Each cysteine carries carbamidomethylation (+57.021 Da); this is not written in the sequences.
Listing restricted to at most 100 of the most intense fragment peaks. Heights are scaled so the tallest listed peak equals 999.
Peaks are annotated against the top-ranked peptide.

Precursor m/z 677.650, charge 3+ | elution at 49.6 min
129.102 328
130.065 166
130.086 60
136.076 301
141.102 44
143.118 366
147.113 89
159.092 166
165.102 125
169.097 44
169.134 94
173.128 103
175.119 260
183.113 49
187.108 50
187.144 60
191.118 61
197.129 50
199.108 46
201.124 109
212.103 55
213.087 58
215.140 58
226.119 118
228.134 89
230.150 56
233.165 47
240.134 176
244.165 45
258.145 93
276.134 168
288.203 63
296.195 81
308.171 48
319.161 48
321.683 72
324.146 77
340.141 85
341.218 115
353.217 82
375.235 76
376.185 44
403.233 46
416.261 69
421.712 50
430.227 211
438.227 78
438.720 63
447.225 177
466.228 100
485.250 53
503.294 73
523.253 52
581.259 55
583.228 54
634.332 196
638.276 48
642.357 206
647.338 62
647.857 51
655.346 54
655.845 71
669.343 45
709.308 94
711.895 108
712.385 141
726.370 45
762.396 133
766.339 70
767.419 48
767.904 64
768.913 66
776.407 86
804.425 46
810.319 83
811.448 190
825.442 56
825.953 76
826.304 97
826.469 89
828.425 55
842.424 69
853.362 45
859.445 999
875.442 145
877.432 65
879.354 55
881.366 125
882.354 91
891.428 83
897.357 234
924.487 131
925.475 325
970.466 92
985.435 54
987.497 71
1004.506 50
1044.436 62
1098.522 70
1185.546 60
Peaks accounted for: 159.092 = imm(W) | 175.119 = y1 | 276.134 = int. GAF | 288.203 = y2 | 340.141 = b2 | 375.235 = y3 | 421.712 = y7-NH3^2+ | 430.227 = y7^2+ | 485.250 = y8-H2O^2+ | 503.294 = y4 | 583.228 = b4 | 634.332 = y5 | 762.396 = y6 | 842.424 = y7-NH3 | 859.445 = y7 | 879.354 = b7-H2O | 897.357 = b7 | 987.497 = y8 | 1044.436 = b8
Putative peptide: HW[Oxidation]NEWGAFQPQMQSLR 35% / H[Oxidation]WNEWGAFQPQMQSLR 35%
These differ only in where the modification sits.
Precursor neutral mass: 2029.928 Da

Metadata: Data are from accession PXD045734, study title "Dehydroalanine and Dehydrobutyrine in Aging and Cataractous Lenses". The sample was obtained from Homo sapiens. Conditions of this sample: material: lens fiber cells; extract: urea-insoluble fraction; lens region: cortex. Protein cleavage by trypsin. Measured on Q Exactive (HCD).